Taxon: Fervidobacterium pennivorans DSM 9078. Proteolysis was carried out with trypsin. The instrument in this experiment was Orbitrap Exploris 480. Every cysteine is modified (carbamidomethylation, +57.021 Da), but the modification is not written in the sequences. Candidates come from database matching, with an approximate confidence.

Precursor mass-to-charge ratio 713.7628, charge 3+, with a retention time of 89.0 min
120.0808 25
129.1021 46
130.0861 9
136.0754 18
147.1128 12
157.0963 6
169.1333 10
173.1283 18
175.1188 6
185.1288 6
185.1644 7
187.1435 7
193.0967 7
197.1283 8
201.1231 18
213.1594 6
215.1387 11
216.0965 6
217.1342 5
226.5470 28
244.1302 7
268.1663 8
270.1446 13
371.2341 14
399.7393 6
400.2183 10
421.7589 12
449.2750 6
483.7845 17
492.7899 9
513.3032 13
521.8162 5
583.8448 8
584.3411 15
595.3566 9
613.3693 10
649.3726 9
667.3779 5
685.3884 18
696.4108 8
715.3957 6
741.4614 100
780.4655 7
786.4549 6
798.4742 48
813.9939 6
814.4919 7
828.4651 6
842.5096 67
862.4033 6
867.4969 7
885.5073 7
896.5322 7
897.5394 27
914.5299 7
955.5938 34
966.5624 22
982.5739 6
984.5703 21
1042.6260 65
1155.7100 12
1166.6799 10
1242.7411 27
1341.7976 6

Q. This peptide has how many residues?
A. 20 residues.

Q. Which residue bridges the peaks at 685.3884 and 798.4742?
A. Delta = 113.0858; match: leucine or isoleucine (L/I) (residue mass 113.0841).

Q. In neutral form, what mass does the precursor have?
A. 2138.267 Da, obtained as 3 × (m/z − 1.00728).

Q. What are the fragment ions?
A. 147.1128 (y1) | 741.4614 (y6) | 371.2341 (y6(2+)) | 842.5096 (y7) | 421.7589 (y7(2+)) | 955.5938 (y8) | 1042.6260 (y9) | 521.8162 (y9(2+)) | 1155.7100 (y10) | 1242.7411 (y11) | 813.9939 (y15(2+)) | 157.0963 (b2) | 400.2183 (b4) | 513.3032 (b5) | 584.3411 (b6) | 685.3884 (b7) | 798.4742 (b8) | 399.7393 (b8(2+)) | 897.5394 (b9) | 449.2750 (b9(2+)) | 984.5703 (b10) | 492.7899 (b10(2+)) | 130.0861 (y1-NH3) | 667.3779 (b7-H2O) | 780.4655 (b8-H2O) | 966.5624 (b10-H2O) | 483.7845 (b10-H2O(2+)) | 1166.6799 (b12-H2O) | 583.8448 (b12-H2O(2+)) | 129.1021 (a2) | 244.1302 (a3) | 173.1283 (int. SL-CO) | 185.1288 (int. IA) | 185.1644 (int. LV-CO) | 187.1435 (int. TL-CO) | 197.1283 (int. TL-H2O) | 201.1231 (int. SL) | 213.1594 (int. LV) | 215.1387 (int. TL) | 595.3566 (int. PLRID) | 814.4919 (y15(2+) 13C)

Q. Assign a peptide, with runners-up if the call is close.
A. VGDKIATLVSLSLTPLRIDK (confidence 99%)

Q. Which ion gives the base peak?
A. For m/z 741.4614, the assignment is y6: the last 6 residues (PLRIDK), charge 1+.

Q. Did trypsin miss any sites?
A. Yes: after K4 and R17 (2 in all).